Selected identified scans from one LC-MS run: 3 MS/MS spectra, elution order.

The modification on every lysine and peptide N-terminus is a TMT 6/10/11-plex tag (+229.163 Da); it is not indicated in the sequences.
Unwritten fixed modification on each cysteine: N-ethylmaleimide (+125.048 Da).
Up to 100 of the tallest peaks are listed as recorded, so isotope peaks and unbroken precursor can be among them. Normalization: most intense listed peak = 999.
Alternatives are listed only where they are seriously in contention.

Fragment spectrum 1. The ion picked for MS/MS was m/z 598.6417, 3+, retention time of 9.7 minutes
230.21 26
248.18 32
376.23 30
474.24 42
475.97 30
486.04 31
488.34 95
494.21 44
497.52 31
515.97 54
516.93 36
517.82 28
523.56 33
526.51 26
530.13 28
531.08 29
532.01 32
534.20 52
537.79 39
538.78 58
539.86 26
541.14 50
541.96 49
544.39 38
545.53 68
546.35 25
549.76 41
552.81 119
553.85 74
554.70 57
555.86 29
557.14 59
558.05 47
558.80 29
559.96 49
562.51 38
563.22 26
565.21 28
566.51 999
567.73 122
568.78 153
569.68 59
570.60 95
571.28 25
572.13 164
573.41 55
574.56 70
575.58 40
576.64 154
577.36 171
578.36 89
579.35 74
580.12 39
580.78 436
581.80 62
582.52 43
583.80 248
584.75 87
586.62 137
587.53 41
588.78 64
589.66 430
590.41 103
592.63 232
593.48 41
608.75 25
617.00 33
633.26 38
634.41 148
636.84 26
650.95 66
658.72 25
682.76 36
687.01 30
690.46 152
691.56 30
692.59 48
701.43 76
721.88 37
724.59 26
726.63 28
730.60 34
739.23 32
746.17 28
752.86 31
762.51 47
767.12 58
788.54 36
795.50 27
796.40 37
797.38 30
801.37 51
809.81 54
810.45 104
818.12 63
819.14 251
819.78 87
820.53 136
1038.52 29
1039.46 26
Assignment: STSEQGREPVTMSR (0.99)
Mods: only the fixed ones
Calculated mass: 1792.8941 Da
Matched intensity: 14%
Observed mass: 1792.903 Da
Ions assigned:
488.34 → y8++ or b7++
552.81 → b8++
580.78 → y10++
634.41 → b4
690.46 → y6
691.56 → y6 isotope
762.51 → b5
810.45 → b13++

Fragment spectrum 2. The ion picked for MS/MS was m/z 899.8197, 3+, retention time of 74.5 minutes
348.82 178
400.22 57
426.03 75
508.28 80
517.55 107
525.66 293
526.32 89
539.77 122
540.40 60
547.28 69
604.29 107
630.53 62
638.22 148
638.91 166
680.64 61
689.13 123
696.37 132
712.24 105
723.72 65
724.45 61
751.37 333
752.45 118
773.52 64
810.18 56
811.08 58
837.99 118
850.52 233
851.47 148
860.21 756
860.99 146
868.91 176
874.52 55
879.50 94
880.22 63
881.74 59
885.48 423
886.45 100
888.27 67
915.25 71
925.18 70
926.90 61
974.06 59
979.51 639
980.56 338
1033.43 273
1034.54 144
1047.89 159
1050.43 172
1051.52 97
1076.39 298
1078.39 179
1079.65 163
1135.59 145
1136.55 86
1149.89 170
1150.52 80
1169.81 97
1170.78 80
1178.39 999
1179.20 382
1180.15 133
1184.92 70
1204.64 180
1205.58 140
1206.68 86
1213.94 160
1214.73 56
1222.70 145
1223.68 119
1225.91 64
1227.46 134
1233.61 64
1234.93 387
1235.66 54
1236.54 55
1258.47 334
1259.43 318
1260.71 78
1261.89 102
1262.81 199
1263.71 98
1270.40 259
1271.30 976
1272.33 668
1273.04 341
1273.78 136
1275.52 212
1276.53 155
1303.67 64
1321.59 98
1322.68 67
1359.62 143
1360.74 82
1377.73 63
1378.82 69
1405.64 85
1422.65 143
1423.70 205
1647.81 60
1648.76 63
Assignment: LGFGFVEVGSVTPQPQEGNPRPR (0.99)
Mods: only the fixed ones
Calculated mass: 2696.4237 Da
Matched intensity: 44%
Observed mass: 2696.437 Da
Ions assigned:
348.82 → y6++
400.22 → b2
508.28 → y4-NH3
547.28 → b3
604.29 → b4
638.22 → y11++
689.13 → y12++
696.37 → y6
751.37 → b5
752.45 → b5 isotope
850.52 → b6
851.47 → b6 isotope
860.21 → y16++
974.06 → y18++
979.51 → b7
980.56 → b7 isotope
1033.43 → y9-NH3
1034.54 → y9-NH3 isotope
1047.89 → y19++
1050.43 → y9
1051.52 → y9 isotope
1076.39 → y20++
1135.59 → b9 or b20++
1149.89 → y21++
1178.39 → y10 or y22++
1204.64 → b10-H2O or b21-H2O++
1213.94 → b21++
1222.70 → b10
1223.68 → b10 isotope
1275.52 → y11
1276.53 → y11 isotope
1303.67 → b11-H2O
1321.59 → b11
1322.68 → b11 isotope
1422.65 → b12
1647.81 → b14
1648.76 → b14 isotope

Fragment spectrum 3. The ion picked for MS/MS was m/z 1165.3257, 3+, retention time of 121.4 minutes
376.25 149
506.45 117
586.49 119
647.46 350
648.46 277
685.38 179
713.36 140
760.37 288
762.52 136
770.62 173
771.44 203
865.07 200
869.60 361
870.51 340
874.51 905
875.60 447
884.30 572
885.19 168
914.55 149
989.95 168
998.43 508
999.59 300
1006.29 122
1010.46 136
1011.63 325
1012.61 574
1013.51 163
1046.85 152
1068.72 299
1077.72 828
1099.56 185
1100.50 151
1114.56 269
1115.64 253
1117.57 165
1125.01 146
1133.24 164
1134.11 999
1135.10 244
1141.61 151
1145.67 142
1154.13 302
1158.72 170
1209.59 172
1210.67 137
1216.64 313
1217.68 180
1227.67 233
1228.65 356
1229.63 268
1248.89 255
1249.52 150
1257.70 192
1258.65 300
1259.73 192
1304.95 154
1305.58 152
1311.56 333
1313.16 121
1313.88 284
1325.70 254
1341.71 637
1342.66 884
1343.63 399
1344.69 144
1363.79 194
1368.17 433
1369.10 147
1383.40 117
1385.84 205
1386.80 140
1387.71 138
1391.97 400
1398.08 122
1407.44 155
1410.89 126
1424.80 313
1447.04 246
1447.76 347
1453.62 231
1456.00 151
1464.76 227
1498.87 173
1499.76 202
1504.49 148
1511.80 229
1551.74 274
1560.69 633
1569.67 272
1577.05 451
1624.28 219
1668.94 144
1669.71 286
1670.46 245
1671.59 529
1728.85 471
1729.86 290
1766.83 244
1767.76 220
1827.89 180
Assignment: LLEQGVETQNPTQVGTALQVFHNLGTLK (0.99)
Mods: only the fixed ones
Calculated mass: 3492.9346 Da
Matched intensity: 30%
Observed mass: 3492.955 Da
Ions assigned:
376.25 → y1
506.45 → y7++
647.46 → y4
713.36 → b4
760.37 → y5
869.60 → b6
874.51 → y6
875.60 → y6 isotope
884.30 → b14++
998.43 → b17++ or b7
1011.63 → y7
1099.56 → b8
1100.50 → b8 isotope
1134.11 → y19++
1158.72 → y8
1227.67 → b9
1248.89 → y21++
1257.70 → y9
1313.16 → y22++
1341.71 → b10
1368.17 → b23++
1385.84 → y10
1386.80 → y10 isotope
1498.87 → y11
1499.76 → y11 isotope

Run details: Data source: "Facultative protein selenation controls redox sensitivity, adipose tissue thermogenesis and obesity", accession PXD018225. The specimen is from Mus musculus. Tissue homogenized with TCEP and iodoacetamide or NEM alkylation, LysC/trypsin digestion, C18 SPE; nanoLC C18 180 min gradient, data-dependent MS/MS on Orbitrap (Fusion/Velos), some experiments with TMT SPS-MS3 quantitation. The peptides come from proteins digested with trypsin. Mass spectrometer: LTQ Orbitrap Velos. Fragmentation method: CID. The fragment scans are low resolution (about ±0.5 m/z).